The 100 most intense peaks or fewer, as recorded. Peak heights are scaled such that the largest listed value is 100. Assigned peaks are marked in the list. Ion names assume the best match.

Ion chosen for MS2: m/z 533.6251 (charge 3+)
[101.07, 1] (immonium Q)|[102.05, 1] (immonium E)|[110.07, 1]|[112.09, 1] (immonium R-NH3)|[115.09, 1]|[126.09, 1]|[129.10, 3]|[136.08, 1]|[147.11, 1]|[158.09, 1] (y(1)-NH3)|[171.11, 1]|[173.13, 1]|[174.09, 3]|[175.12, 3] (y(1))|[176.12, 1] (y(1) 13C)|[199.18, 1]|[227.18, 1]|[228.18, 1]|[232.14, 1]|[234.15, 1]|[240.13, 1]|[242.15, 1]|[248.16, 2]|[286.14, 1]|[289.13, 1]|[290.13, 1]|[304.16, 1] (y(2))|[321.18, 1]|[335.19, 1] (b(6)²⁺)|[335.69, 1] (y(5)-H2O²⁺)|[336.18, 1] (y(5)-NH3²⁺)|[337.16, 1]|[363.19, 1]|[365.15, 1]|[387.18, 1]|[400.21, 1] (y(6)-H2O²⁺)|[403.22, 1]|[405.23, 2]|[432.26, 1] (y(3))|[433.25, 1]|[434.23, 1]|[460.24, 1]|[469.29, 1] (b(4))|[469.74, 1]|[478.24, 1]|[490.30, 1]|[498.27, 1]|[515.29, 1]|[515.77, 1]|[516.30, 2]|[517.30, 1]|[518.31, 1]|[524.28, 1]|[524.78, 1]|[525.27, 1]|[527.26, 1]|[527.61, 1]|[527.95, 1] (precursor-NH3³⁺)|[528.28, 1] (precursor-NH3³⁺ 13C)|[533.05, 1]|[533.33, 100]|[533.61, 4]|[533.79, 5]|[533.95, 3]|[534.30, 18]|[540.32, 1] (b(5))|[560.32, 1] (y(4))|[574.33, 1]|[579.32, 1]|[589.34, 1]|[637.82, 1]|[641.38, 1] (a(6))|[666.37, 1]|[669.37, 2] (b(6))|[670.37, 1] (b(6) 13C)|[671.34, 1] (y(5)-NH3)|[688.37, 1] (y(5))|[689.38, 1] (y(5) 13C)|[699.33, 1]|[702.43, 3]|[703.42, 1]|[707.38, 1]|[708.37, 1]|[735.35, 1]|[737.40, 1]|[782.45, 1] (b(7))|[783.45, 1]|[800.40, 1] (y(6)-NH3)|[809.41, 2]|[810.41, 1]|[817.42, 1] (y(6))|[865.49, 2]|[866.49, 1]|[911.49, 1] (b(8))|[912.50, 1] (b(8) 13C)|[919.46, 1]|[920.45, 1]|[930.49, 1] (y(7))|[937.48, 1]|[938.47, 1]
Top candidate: ARQLAELEQQKER
Confidence in the match: 99%
Mods: none; Molecular formula: C66H115N23O23; Monoisotopic mass: 1597.8536 Da; Mass error: -0.1 ppm; Bond coverage: 9 of 12; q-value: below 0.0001; From protein: ATP synthase subunit b (atpF, B2UNX8); Location: 122-134; Measured neutral mass: 1597.853 Da

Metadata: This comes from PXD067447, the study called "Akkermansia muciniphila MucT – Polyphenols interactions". Sample origin: Akkermansia muciniphila ATCC BAA-835. Recorded for this sample: strain: MucT (ATCC BAA-835); material: cells; medium: basal medium; treatment: vehicle control; time: 21 h. Enzymatic digestion was performed using trypsin. Instrument: Orbitrap Exploris 480 (fragmentation by HCD).